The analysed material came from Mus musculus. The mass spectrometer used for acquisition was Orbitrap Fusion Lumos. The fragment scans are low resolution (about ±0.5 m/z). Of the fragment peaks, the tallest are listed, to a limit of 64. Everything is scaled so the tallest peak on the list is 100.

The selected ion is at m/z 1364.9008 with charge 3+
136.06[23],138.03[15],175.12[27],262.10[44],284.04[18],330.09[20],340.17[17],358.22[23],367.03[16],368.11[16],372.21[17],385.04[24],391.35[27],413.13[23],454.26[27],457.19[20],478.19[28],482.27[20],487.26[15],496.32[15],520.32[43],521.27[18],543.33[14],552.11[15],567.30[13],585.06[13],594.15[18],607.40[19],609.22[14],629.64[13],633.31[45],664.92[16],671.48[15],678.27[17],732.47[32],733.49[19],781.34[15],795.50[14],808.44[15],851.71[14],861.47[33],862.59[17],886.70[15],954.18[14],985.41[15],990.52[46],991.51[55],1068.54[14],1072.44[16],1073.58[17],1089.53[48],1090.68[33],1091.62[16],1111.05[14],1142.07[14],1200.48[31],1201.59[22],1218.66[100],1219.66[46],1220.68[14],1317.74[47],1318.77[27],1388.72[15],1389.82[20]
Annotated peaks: no assignments
Putative peptide: unknown
Observed mass: 4091.681 Da